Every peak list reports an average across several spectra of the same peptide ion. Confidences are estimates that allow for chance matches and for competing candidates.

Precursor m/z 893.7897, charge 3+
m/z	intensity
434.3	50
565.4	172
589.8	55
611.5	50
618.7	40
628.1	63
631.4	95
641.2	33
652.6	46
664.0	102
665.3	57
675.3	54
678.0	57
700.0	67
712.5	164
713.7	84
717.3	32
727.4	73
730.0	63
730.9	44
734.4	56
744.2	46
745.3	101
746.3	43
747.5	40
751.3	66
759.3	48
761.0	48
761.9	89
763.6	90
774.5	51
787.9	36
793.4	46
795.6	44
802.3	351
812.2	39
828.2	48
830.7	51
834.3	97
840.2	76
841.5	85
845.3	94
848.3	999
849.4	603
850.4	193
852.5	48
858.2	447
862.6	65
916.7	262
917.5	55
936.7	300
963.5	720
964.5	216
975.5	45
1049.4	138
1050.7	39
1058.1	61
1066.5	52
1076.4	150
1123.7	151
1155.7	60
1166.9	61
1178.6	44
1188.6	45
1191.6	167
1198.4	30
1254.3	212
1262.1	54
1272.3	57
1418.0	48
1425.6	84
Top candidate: VIATTDEKPSIVYADIDPSVMSTAR [very strong, 99%]
Chemical formula: C116H191N29O41S | Explained intensity: 59% | Cleavages seen: 13 of 24 | Protein: Hydrolase C26A3.11 (SPAC26A3.11, Q10166) | Residues: 273-297 | Organism: Schizosaccharomyces pombe | Order not fixed by the main ion series: V1-A3, T4-E7, P9-I11, Y13-A14, S22-R25
Peak identities: 434.3 y4; 565.4 y5 +M; 664.0 y6 +V; 751.3 y7 +S; 848.3 y8 +P; 963.5 y9 +D; 1076.4 y10 +I; 1191.6 y11 +D; 1425.6 y13 +YA; 975.5 y18^2+; 1198.4 y22^2+; 858.2 b8; 1155.7 b11 +PSI; 745.3 b14^2+ +VYA; 802.3 b15^2+ +D; 916.7 b17^2+ +ID; 1058.1 b20^2+ +PSV; 1123.7 b21^2+ +M; 1049.4 b20-NH3^2+ or b20-H2O^2+; 849.4 y8 M+1; 964.5 y9 M+1

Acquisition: Organism: Schizosaccharomyces pombe. Which fragmentation method? CID. Fragment masses are of low resolution, good to about 0.5 m/z.